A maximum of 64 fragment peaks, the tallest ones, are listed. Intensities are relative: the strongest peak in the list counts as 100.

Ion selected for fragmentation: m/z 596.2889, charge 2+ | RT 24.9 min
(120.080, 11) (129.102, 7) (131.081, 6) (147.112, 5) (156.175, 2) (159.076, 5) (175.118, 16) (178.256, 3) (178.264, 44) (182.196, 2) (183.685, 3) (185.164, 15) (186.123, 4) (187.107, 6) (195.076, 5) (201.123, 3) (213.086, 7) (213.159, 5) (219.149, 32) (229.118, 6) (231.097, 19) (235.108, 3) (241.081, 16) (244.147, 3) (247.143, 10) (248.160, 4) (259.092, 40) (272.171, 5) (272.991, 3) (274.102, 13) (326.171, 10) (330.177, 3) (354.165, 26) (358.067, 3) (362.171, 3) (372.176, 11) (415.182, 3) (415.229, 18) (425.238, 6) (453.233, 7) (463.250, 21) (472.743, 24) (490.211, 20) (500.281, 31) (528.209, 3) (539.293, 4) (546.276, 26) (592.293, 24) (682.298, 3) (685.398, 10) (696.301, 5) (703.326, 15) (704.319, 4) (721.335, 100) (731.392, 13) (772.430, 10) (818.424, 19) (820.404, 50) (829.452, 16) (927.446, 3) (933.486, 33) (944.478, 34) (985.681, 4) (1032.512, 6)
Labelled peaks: y(1)-H2O = 129.10, y(1) = 147.11, internal LV-CO = 185.16, internal VE-CO = 201.12, internal LV = 213.16, internal VE = 229.12, a(2) = 231.10, b(2)-H2O = 241.08, y(2) = 248.16, b(2) = 259.09, b(3)-H2O = 354.17, b(3) = 372.18, b(4)-H2O = 453.23, y(4) = 463.25, y(5) = 592.29, y(6)-H2O = 703.33, y(6) = 721.34, y(7) = 820.40, y(8) = 933.49
Call: EELVEESQTK, 0.99
Modifications: none
Calculated monoisotopic mass: 1190.5667 Da
Backbone bonds with an ion: 7 of 9
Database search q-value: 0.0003
Apparently also in the isolation window: SADVSPTTEGVK/2 at m/z 595.80, with b(2) = 159.08, b(3) = 274.10, y(7) = 731.39, y(8) = 818.42, y(10) = 1032.51

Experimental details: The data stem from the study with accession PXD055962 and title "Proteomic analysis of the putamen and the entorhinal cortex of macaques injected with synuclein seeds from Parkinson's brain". Recorded for this sample: organism: Papio (baboon). Digestion was done with trypsin. Instrument = Orbitrap Fusion Lumos; fragmentation = HCD.